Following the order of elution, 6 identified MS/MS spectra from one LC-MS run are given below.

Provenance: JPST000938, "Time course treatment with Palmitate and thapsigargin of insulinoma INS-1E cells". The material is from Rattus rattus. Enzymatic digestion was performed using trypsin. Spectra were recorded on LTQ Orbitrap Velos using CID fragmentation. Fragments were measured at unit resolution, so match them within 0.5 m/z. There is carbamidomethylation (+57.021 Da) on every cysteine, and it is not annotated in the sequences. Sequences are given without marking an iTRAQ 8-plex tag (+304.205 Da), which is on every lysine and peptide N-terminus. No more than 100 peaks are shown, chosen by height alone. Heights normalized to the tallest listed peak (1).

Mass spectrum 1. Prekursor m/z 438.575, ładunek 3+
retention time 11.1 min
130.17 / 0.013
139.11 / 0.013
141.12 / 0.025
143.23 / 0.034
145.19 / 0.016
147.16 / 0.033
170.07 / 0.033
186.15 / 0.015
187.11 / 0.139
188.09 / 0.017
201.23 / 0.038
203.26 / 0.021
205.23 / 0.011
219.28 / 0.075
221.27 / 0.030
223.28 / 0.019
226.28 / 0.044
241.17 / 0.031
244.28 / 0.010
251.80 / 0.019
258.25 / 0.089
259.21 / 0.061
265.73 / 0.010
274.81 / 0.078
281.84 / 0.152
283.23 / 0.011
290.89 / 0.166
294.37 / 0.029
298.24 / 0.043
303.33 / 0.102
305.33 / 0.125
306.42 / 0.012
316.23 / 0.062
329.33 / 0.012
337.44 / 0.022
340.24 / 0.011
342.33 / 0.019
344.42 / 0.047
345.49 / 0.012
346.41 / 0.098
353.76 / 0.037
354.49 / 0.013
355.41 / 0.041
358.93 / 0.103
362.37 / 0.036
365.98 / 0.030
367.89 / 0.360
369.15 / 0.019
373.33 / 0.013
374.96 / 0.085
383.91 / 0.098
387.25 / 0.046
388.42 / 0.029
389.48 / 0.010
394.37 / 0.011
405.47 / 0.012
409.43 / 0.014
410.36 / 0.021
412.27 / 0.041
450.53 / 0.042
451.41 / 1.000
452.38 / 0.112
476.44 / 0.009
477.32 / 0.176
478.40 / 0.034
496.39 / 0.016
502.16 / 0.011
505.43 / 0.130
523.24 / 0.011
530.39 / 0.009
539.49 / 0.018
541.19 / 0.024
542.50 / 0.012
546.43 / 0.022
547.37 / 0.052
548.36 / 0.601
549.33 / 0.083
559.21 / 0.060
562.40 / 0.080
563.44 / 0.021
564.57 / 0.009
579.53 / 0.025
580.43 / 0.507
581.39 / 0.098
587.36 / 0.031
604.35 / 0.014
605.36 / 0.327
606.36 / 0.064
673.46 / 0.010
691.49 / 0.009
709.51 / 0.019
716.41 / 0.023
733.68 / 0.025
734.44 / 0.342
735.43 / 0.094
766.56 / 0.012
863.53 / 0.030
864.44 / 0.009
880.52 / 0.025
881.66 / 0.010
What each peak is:
ion	m/z
y2^2	290.89
b4^2	303.33
b5-18^2	358.93
b1	362.37
b5^2	367.89
y4-18^2	374.96
y4^2	383.91
y1	451.41
y1 13C	452.38
b2	477.32
b2 13C	478.40
b3	548.36
b3 13C	549.33
y2-18	562.40
y2	580.43
y2 13C	581.39
b4-18	587.36
b4	605.36
b4 13C	606.36
b5-18	716.41
b5	734.44
b5 13C	735.43
b6	863.53
b6 13C	864.44
Call: GDAGEEK (prob. 98%)
Bond coverage: 6 of 6; Protein: Secretogranin-1 (Chgb, O35314)

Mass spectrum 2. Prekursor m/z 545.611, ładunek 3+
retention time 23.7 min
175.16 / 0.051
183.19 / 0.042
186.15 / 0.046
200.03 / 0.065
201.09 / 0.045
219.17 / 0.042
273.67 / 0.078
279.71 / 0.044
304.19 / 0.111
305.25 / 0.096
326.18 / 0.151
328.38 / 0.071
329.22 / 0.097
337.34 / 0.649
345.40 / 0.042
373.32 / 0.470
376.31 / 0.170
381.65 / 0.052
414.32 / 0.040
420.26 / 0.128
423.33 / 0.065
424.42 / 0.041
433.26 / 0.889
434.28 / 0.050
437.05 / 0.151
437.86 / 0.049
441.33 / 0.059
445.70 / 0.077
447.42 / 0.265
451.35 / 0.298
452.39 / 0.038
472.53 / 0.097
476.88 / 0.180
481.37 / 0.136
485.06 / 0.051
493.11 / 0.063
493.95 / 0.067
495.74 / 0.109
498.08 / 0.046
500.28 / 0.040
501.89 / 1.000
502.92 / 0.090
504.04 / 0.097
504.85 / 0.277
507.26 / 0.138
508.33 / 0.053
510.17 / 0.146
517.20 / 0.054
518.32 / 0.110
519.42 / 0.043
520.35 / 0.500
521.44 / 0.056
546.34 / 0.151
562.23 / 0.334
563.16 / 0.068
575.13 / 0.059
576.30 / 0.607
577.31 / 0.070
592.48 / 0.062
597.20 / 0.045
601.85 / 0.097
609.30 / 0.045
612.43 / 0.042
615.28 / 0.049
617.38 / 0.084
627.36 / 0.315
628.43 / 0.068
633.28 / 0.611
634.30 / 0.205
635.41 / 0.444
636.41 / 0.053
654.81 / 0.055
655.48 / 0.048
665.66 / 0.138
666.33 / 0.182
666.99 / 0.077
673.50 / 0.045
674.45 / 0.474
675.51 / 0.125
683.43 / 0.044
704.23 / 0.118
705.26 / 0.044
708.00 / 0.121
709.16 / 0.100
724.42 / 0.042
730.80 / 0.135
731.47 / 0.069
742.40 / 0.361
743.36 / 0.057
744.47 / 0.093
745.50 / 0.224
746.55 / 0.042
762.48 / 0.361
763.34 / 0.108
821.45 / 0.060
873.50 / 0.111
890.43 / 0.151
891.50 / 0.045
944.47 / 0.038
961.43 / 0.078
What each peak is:
ion	m/z
y1	175.16
y2	304.19
b1	376.31
y3 or b2	433.26
y7^2	445.70
y8^2	481.37
b7^2	501.89
a3	518.32
y4	562.23
y4 13C	563.16
y10^2 or b9^2	601.85
y5-18	615.28
y5	633.28
y5 13C	634.30
b10^2	666.33
b4	674.45
b4 13C	675.51
b11^2	730.80
b5	745.50
b5 13C	746.55
y6	762.48
y6 13C	763.34
b6	873.50
y7	890.43
y7 13C	891.50
y8	961.43
Call: AGLQAQEAEEER (prob. 99%)
Bond coverage: 8 of 11; Protein: Nesprin-2 (Syne2, A0A8I5ZNW6)

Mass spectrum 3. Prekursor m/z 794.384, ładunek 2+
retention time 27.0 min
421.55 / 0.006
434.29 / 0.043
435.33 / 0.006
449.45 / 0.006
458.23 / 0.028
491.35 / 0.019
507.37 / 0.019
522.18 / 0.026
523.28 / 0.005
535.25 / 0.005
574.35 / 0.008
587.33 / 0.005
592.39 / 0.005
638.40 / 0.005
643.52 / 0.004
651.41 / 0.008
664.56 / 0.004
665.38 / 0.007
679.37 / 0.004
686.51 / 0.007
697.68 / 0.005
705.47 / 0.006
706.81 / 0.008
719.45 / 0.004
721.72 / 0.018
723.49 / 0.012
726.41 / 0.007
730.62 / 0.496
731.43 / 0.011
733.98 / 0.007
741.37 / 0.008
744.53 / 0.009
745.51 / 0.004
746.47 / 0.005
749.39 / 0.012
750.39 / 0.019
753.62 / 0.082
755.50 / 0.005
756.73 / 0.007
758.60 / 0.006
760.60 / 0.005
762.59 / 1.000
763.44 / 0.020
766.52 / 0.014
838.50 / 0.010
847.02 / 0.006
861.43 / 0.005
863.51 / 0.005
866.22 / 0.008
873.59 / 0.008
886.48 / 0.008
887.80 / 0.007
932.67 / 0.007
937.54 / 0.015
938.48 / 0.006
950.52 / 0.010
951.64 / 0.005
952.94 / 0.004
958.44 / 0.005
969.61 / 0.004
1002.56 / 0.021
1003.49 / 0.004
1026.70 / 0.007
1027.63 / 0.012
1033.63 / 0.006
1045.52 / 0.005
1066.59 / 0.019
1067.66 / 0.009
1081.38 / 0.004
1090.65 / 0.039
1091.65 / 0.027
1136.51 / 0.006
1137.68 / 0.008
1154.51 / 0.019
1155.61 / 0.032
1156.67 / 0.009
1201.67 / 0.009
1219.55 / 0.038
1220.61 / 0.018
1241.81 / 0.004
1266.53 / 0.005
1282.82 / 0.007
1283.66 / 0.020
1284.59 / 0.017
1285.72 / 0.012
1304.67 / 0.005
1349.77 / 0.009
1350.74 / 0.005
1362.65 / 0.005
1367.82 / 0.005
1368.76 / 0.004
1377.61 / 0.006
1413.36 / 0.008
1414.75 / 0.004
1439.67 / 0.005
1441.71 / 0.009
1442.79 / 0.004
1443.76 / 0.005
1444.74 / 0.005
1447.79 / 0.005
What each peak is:
ion	m/z
b1	434.29
b1 13C	435.33
y4	522.18
y4 13C	523.28
Call: EGM[Oxidation]SIVEAM[Oxidation]ER (prob. 90%)
Bond coverage: 2 of 10

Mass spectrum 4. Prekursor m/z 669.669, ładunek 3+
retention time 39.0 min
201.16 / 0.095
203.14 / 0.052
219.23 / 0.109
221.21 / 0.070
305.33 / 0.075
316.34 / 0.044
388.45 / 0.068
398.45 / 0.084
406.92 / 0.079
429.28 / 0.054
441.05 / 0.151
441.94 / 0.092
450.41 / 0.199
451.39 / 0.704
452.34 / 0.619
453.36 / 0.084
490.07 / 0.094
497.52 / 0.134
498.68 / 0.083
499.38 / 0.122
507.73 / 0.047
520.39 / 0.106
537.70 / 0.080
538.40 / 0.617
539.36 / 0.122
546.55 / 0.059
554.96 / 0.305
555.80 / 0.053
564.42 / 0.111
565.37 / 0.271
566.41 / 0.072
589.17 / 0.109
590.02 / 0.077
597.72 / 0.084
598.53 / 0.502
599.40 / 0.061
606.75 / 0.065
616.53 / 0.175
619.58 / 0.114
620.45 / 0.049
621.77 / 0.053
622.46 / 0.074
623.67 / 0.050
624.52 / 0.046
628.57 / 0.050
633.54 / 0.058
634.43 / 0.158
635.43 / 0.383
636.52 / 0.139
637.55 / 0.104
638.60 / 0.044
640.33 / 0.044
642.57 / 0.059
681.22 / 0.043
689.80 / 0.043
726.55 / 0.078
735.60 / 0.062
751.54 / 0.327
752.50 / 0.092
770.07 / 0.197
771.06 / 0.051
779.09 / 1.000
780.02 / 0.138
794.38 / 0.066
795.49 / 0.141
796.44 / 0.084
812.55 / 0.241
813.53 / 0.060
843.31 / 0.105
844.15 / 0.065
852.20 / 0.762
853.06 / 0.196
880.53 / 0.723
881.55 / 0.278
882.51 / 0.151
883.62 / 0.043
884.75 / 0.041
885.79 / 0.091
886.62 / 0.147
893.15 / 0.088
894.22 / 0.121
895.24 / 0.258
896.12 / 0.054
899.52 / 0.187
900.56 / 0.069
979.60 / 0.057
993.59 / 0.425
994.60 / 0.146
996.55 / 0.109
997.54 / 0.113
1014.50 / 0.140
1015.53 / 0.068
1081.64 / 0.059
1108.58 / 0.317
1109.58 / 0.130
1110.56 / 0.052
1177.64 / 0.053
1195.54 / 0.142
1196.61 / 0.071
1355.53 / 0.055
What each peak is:
ion	m/z
y4^2	406.92
y5^2	450.41
y1	451.39
b6^2	497.52
y6^2	507.73
y2-18	520.39
y2	538.40
y2 13C	539.36
b7^2	554.96
y7^2	564.42
b2	565.37
b2 13C	566.41
b8^2	598.53
b3	622.46
y3-18	634.43
y3-17	635.43
y3-17 13C	636.52
b10^2	735.60
b4	751.54
b4 13C	752.50
b11^2	779.09
y4-18	794.38
y4-17	795.49
y4-17 13C	796.44
y4	812.55
y4 13C	813.53
b5	880.53
y5	899.52
y5 13C	900.56
b6	993.59
b6 13C	994.60
y6-18	996.55
y6-17	997.54
y6	1014.50
y6 13C	1015.53
b7	1108.58
b7 13C	1109.58
b8-18	1177.64
b8	1195.54
b8 13C	1196.61
b9	1355.53
Call: M[Oxidation]LGEELDSCNSK (prob. 99%)
Bond coverage: 10 of 11

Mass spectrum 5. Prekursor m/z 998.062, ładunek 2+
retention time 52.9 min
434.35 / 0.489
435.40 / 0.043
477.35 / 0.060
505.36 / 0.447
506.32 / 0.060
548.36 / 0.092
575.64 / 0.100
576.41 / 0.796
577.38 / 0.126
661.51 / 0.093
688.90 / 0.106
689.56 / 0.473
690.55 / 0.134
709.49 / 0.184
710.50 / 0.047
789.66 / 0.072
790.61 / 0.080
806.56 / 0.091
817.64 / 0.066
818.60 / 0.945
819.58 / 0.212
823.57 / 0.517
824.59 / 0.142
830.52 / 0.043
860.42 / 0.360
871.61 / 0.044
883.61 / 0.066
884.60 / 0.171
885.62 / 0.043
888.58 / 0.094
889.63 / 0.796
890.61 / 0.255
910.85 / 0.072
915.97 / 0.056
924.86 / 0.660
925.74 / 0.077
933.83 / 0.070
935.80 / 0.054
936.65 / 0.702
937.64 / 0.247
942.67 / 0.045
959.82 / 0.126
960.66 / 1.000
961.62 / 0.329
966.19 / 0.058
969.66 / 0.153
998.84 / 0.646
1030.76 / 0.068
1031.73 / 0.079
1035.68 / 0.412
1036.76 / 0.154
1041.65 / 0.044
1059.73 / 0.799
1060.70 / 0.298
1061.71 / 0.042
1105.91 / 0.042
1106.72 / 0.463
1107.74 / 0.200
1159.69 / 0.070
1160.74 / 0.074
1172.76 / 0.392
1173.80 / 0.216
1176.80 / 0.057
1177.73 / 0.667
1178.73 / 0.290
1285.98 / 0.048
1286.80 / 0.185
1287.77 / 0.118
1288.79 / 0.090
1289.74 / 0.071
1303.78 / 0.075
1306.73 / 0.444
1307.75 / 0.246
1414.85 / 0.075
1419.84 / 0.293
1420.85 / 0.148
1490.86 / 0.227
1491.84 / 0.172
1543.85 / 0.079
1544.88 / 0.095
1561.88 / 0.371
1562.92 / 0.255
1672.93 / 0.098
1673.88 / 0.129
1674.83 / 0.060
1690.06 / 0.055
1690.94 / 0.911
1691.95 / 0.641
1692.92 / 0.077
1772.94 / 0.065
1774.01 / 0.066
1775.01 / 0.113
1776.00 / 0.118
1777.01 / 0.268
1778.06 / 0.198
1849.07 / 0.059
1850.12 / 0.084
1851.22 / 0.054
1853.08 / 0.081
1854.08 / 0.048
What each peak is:
ion	m/z
b1	434.35
b1 13C	435.40
a2	477.35
b2	505.36
b2 13C	506.32
a3	548.36
b3	576.41
b3 13C	577.38
a4	661.51
b4	689.56
b4 13C	690.55
y3	709.49
a5	790.61
y4-17	806.56
b5	818.60
b5 13C	819.58
y4	823.57
y4 13C	824.59
b6-18	871.61
b6	889.63
b6 13C	890.61
b12^2	924.86
y5	936.65
y5 13C	937.64
b7-18	942.67
b7	960.66
b7 13C	961.62
a8	1031.73
y6	1035.68
y6 13C	1036.76
b8-18	1041.65
b8	1059.73
b8 13C	1060.70
y7	1106.72
y7 13C	1107.74
y8-18	1159.69
y8-17	1160.74
b9	1172.76
b9 13C	1173.80
y8	1177.73
y8 13C	1178.73
b10	1286.80
b10 13C	1287.77
y9	1306.73
y9 13C	1307.75
y10	1419.84
y10 13C	1420.85
y11	1490.86
y11 13C	1491.84
y12-18	1543.85
y12-17	1544.88
y12	1561.88
y12 13C	1562.92
Call: EAALEAAVLNKEE (prob. 99%)
Bond coverage: 11 of 12; Protein: Family with sequence similarity 120 member A (Fam120a, D4AB03)

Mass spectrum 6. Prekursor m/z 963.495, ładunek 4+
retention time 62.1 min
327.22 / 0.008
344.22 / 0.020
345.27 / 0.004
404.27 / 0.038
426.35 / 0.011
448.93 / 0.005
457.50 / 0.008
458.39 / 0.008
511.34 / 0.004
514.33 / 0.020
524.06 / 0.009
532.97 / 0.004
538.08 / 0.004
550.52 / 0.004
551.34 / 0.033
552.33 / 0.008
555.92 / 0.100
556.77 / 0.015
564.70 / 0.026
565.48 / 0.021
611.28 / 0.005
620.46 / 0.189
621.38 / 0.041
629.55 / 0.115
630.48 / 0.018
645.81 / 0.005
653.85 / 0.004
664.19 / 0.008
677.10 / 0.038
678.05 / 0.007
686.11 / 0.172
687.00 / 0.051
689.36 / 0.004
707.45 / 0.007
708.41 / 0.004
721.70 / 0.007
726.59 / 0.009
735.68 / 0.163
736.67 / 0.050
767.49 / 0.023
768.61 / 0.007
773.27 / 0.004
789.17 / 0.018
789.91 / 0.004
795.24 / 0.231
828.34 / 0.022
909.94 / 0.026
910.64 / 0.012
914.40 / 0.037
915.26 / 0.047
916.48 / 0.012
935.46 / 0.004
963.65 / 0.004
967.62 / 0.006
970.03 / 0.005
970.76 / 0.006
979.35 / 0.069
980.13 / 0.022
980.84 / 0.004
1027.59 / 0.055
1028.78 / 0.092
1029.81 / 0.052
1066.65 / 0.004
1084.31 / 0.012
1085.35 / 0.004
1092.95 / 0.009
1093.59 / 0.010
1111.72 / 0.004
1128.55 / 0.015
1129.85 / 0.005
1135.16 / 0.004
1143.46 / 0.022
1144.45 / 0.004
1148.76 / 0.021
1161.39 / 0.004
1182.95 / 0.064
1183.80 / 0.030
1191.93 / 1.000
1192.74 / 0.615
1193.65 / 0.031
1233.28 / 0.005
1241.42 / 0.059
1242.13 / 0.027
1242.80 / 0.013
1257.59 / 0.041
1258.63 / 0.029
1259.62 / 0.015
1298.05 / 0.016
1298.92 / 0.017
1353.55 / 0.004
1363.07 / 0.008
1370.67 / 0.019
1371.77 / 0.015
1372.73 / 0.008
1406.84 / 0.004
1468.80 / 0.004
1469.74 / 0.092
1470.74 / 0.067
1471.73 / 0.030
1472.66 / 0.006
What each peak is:
ion	m/z
b1	404.27
b2	551.34
b2 13C	552.33
b7-18^2	555.92
b3-18 or b8-18^2	620.46
b8^2	629.55
y17^3 or b9^2	686.11
b10^2	735.68
b4	767.49
b4 13C	768.61
b5	914.40
b6	1027.59
y17^2	1028.78
y20^2	1191.93
y21^2	1241.42
b8	1257.59
b8 13C	1258.63
b10	1469.74
b10 13C	1470.74
Call: VM[Oxidation]SEM[Oxidation]LTELVPTQVEPADLELLQELNRTCR (prob. 90%)
Bond coverage: 9 of 29; Protein: Target of myb1 homolog (Chicken), isoform CRA_a (Tom1, A6JY95)